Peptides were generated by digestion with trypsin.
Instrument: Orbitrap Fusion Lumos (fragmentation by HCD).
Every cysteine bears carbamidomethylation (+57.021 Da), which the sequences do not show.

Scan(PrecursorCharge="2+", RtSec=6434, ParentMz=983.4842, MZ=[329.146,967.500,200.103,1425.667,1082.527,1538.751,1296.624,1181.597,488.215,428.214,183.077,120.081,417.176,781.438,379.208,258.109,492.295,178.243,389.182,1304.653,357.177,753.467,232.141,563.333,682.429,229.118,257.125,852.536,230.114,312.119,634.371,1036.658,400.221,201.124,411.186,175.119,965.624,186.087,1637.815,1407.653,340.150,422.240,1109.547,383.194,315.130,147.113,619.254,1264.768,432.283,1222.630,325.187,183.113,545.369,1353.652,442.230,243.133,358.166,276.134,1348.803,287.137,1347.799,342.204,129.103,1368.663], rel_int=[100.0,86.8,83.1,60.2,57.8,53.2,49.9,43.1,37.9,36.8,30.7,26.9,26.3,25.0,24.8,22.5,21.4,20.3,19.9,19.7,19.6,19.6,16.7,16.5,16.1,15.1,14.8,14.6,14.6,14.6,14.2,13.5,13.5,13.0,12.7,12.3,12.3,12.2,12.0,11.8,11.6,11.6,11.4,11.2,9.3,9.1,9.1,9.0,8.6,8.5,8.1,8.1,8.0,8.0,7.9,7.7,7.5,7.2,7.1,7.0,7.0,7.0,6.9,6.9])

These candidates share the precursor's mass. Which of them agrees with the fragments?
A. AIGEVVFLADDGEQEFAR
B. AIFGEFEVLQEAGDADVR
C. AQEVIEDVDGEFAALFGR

Answer: C

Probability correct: 0.99
Peak annotations: 175.12: y1; 232.14: y2; 379.21: y3; 492.30: y4; 563.33: y5; 634.37: y6; 781.44: y7; 967.50: y9; 1082.53: y10; 1181.60: y11; 1296.62: y12; 1425.67: y13; 1538.75: y14; 1637.82: y15; 200.10: b2; 329.15: b3; 428.21: b4; 1407.65: y13-H2O; 183.08: b2-NH3; 312.12: b3-NH3; 411.19: b4-NH3; 400.22: a4; 201.12: int(EV-CO); 229.12: int(EV); 243.13: int(IE); 258.11: int(QE); 342.20: int(EVI); 357.18: int(QEV); 120.08: Imm-F
Looks chimeric with: QTGFAM[Oxidation]LSSASVQEVMDLALVAHLATLK (3+), giving 147.11: y1; 230.11: b2; 287.14: b3; 432.28: y4; 545.37: y5; 682.43: y6; 753.47: y7; 852.54: y8; 1036.66: y10; 1264.77: y12